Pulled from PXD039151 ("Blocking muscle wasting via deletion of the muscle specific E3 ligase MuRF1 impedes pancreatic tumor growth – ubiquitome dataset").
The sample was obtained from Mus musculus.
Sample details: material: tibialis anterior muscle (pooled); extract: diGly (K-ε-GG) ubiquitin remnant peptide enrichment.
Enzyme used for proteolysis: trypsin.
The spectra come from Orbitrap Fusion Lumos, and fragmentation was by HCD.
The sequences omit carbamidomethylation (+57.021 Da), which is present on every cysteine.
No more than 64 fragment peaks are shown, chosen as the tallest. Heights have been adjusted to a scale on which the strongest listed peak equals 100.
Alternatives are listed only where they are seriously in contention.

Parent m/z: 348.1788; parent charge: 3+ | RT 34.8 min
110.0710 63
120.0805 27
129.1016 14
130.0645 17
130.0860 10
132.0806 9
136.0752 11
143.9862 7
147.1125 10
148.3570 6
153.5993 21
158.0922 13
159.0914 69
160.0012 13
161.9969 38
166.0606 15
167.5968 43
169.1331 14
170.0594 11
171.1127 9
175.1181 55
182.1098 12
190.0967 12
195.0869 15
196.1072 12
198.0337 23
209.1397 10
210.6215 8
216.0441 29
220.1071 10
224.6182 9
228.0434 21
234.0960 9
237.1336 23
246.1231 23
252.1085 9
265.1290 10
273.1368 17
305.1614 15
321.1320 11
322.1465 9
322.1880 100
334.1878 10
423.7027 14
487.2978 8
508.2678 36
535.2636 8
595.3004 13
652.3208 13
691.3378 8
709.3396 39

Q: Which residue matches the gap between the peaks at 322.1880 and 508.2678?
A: A gap of 186.0798 fits tryptophan (W), residue mass 186.0793.

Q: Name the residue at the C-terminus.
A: The residue is arginine (R).

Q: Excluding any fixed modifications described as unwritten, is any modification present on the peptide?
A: None to report.

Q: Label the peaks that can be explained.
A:
y1: 175.1181
y2: 322.1880
y3: 508.2678
y4: 595.3004
y5: 652.3208
y6: 709.3396
y7++: 423.7027
b3: 334.1878
b3++: 167.5968
b4++: 196.1072
b5++: 224.6182
b6: 535.2636
y1-NH3: 158.0922
y2-NH3: 305.1614
y3-NH3++: 246.1231
y6-H2O: 691.3378
a2: 169.1331
int HG: 195.0869
int VH-CO: 209.1397
int VH: 237.1336
int HGG: 252.1085
immonium H: 110.0710
immonium F: 120.0805
immonium W: 159.0914

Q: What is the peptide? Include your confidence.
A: {"PVHGGSWFR": "99%"}

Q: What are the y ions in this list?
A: y1, y2, y3, y4, y5, y6 and y7.

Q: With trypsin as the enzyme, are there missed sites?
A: No site was missed.

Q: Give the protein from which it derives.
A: Sarcoplasmic/endoplasmic reticulum calcium ATPase 1 (Atp2a1, Q8R429), residues 282 to 290.